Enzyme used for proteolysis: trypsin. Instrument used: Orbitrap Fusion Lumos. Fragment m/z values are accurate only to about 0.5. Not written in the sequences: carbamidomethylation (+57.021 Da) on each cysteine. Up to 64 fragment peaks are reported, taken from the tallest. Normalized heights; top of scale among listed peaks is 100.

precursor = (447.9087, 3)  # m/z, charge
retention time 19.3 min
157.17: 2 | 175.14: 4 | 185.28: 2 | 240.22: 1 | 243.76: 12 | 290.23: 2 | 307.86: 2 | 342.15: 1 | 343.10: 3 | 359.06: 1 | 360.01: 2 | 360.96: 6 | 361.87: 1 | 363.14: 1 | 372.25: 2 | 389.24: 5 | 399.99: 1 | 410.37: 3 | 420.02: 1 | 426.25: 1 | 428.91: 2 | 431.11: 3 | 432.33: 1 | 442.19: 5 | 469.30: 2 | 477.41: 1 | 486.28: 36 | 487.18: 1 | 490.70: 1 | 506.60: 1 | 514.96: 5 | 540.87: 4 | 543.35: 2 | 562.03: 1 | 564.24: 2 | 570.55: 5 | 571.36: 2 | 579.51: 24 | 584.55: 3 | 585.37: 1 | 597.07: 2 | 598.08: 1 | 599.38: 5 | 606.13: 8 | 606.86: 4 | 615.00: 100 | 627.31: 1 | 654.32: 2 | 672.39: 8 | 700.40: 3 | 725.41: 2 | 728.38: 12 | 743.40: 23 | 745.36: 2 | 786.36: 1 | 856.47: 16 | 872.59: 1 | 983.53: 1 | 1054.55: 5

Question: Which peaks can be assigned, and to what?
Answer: y1 = 175.14; y3 = 389.24; y4 = 486.28; y4²⁺ = 243.76; y6 = 743.40; y8²⁺ = 514.96; y9²⁺ = 579.51; y10²⁺ = 615.00; b5 = 599.38; b6 = 728.38; b7 = 856.47; b7²⁺ = 428.91; b10²⁺ = 584.55; y4-NH3 = 469.30; y6-H2O = 725.41; y4 isotope = 487.18

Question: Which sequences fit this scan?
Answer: IAEREEKPVDR
Estimated confidence: 99%

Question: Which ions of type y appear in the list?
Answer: y1, y3, y4, y6, y8, y9 and y10.

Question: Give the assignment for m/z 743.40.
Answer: The ion y6 gives the peak at m/z 743.40; it corresponds to the last 6 residues (EKPVDR), charge 1+.

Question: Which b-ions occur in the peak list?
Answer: b5, b6, b7 and b10.

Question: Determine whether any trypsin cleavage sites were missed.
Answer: 1 in total, after R4.